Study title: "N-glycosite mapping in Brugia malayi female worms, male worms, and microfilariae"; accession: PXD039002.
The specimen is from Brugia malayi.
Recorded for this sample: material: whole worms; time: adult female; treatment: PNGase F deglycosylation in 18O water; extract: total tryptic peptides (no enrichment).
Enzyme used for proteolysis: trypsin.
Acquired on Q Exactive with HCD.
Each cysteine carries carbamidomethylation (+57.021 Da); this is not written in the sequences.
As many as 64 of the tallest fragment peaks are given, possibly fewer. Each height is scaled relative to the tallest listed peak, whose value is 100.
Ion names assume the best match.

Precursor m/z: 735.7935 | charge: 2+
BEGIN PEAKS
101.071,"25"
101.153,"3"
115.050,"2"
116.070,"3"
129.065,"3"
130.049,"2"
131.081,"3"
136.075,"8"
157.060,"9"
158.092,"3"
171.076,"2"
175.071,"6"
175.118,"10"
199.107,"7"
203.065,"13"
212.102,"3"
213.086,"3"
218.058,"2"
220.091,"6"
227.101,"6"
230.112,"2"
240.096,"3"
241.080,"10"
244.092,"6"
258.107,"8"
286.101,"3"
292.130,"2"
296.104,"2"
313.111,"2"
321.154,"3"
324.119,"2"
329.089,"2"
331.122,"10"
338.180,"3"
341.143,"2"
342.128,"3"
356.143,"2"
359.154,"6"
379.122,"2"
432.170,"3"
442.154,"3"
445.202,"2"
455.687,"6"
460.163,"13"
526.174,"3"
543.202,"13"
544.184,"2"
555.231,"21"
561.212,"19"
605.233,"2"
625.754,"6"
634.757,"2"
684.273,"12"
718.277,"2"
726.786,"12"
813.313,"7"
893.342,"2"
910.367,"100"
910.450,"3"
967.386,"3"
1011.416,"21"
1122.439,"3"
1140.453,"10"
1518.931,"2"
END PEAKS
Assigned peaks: 101.071 = imm Q, 136.075 = imm Y, 158.092 = y1-NH3, 175.071 = a2, 175.118 = y1, 199.107 = int. TP, 203.065 = b2, 218.058 = int. GC, 227.101 = int. PE, 230.112 = int. QE-CO, 240.096 = int. QE-H2O, 244.092 = int. DQ, 258.107 = int. QE, 313.111 = b3-H2O, 321.154 = y2-NH3, 331.122 = b3, 338.180 = y2, 341.143 = int. QET-H2O, 356.143 = int. PEE, 359.154 = int. QET, 432.170 = a4, 442.154 = b4-H2O, 455.687 = y7^2, 460.163 = b4, 543.202 = b5-H2O, 544.184 = b5-NH3, 555.231 = y4, 561.212 = b5, 625.754 = y10-H2O^2, 634.757 = y10^2, 684.273 = y5, 726.786 = precursor-H2O^2, 813.313 = y6, 893.342 = y7-NH3, 910.367 = y7, 1011.416 = y8, 1122.439 = y9-H2O, 1140.453 = y9
Best match: SDQETPEEGCYR, probability 99%
Formula: C58H87N17O26S | Calculated mass: 1469.5729 Da | Precursor error: -0.3 ppm | Share of listed intensity explained: 82% | Protein: Uncharacterized protein (Bm17692, A0A4E9FX20) | Location: 95-106 | Organism: Brugia malayi | Measured neutral mass: 1469.572 Da | Residues the ladder does not order: S1-D2, G9-C10